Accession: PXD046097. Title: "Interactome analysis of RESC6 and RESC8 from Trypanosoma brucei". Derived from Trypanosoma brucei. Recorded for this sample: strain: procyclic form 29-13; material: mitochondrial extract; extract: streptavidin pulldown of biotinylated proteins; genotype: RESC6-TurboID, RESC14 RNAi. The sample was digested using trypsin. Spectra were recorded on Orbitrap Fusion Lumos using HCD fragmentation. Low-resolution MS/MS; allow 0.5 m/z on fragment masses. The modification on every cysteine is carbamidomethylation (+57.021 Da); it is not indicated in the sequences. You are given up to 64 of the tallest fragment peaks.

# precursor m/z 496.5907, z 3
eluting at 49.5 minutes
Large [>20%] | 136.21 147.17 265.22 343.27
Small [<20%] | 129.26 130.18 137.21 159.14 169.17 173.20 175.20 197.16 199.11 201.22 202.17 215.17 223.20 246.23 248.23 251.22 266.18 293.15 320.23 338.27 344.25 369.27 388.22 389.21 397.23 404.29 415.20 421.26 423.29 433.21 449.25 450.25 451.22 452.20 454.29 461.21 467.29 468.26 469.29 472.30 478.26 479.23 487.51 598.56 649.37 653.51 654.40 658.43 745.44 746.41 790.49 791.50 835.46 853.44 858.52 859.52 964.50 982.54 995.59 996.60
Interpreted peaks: 130.18: y1-NH3, 136.21: immonium Y, 147.17: y1, 159.14: immonium W, 246.23: y2, 265.22: a2, 293.15: b2, 343.27: y3, 454.29: y4-H2O, 472.30: y4, 598.56: y10++, 658.43: y5, 745.44: y6, 746.41: y6 M+1, 858.52: y7, 859.52: y7 M+1, 995.59: y8, 996.60: y8 M+1
Interpretation: YESIHLSWEPVK (confidence 0.99)
Modified residues: none | Molecular formula: C70H102N16O20 | Error: +3.1 ppm | From protein: Uncharacterized protein (Tb10.26.0630, Q389K6) | Species: Trypanosoma brucei